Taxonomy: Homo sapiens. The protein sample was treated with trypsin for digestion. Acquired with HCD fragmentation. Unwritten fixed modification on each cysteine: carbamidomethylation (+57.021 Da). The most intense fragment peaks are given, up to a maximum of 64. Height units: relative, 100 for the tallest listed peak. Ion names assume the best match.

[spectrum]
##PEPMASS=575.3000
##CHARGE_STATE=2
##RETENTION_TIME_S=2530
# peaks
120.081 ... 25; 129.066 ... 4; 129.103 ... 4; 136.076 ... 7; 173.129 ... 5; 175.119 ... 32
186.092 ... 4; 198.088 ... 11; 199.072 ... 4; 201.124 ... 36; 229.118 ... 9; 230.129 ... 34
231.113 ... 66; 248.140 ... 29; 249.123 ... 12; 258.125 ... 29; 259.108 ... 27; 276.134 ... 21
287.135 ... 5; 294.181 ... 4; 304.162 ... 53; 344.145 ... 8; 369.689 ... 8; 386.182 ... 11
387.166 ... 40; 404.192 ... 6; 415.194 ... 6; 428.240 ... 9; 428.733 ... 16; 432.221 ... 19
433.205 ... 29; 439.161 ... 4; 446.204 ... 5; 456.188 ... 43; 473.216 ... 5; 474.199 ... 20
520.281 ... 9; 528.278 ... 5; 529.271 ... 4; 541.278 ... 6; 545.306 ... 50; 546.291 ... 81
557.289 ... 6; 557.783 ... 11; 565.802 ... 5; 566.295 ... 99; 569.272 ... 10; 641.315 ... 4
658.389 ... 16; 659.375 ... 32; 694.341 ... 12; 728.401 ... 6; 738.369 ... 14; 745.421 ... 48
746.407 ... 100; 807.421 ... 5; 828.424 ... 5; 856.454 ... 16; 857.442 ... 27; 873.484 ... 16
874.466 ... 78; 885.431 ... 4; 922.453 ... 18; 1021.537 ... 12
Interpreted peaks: 175.12 y1 +R, 304.16 y2 +E, 433.21 y3 +Q[Deamidated], 546.29 y4 +L, 659.38 y5 +I, 746.41 y6 +S, 874.47 y7 +Q, 1021.54 y8 +F, 276.13 b2 +QF, 404.19 b3 +Q, 287.14 y2-NH3, 415.19 y3-H2O, 528.28 y4-H2O, 728.40 y6-H2O, 856.45 y7-H2O, 857.44 y7-NH3, 428.73 y7-H2O++, 258.13 b2-H2O, 259.11 b2-NH3, 386.18 b3-H2O, 387.17 b3-NH3, 473.22 b4-H2O, 474.20 b4-NH3, 828.42 b7-H2O, 248.14 a2, 566.30 precursor-H2O++, 173.13 int. SI-CO, 201.12 int. SI, 120.08 immonium F
Proposed sequence: QFQSILQ[Deamidated]ER (secure)
PTMs: deamidation on Q7; Calculated mass: 1148.5826 Da; Error: +2.5 ppm; Matched intensity: 63%; Bonds covered: 8 of 8; From protein: Putative ATP-dependent RNA helicase DHX57 (DHX57, Q6P158); Location: 533-541; Organism: Homo sapiens